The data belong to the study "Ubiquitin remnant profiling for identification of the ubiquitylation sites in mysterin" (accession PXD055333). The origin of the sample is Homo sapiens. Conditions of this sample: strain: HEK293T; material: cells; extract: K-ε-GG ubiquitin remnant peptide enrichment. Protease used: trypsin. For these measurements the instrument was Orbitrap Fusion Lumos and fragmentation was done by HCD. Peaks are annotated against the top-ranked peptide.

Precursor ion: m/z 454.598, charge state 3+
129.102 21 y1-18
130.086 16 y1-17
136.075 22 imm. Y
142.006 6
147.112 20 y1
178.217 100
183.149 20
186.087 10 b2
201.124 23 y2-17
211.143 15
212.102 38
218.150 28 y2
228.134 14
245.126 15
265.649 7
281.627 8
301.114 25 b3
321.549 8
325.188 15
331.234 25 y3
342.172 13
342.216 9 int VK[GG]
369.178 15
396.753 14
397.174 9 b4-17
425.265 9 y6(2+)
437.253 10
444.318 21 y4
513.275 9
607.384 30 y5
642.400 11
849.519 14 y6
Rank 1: ANDLVK[GG]YLLAK
Probability: 99%
Modifications: a diglycine remnant of ubiquitin on K6
Chemical formula: C62H104N16O18
Calculated monoisotopic mass: 1360.7715 Da
Explained intensity: 47%
Bonds covered: 8 of 10
Protein: Melanoma-associated antigen D2 (MAGED2, Q9UNF1)
Species: Homo sapiens
Measured neutral mass: 1360.772 Da
Stretches of unproven order: A1-N2, L4-V5